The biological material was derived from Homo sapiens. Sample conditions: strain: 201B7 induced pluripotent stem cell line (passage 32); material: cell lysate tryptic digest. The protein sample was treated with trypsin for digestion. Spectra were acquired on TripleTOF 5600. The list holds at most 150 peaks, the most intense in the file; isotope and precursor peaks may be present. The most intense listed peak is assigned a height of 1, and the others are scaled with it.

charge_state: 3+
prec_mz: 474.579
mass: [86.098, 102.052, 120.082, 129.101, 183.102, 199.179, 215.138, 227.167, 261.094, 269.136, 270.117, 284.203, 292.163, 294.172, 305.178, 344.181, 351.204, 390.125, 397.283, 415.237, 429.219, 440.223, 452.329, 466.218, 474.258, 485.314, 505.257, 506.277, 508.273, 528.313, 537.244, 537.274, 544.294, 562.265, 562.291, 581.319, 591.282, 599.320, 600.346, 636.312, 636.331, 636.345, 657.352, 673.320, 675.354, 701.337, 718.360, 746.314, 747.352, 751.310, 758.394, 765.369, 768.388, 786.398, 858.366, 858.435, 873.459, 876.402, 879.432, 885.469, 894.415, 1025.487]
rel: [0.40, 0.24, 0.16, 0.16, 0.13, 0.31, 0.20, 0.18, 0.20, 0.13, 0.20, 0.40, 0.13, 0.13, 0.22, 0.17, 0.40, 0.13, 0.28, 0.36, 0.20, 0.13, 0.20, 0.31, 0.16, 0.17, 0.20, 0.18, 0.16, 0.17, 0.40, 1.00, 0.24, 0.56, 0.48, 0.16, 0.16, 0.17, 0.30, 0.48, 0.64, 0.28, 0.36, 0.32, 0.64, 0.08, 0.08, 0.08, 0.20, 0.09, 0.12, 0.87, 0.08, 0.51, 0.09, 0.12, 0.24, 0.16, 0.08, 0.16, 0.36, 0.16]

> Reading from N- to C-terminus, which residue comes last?
Lysine, written K.

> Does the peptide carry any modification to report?
No, none.

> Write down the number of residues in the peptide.
It contains 13 residues.

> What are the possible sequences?
IIGIMEEVADGFK
Probability: 99%

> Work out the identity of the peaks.
537.274 is y5+; 765.369 is y7+; 636.331 is y6+; 786.398 is b7+; 86.098 is imm(L/I); 351.204 is y3+; 894.415 is y8+; 657.352 is b6+; 415.237 is IGIM internal; 199.179 is a2+; 466.218 is y4+; 397.283 is b4+; 747.352 is y7-H2O+; 528.313 is b5+; 120.082 is imm(F); 129.101 is y1-H2O+; 876.402 is y8-H2O+; 885.469 is b8+; 269.136 is y5++; 768.388 is b7-H2O+

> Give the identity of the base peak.
The annotation at m/z 537.274 is y5+, which stands for the last 5 residues (ADGFK), charge 1+.

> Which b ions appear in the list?
b4, b5, b6, b7 and b8.

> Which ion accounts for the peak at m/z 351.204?
The signal at m/z 351.204 is annotated y3+: the last 3 residues (GFK), charge 1+.

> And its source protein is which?
DNA mismatch repair protein Msh6 (MSH6, P52701), residues 871 to 883.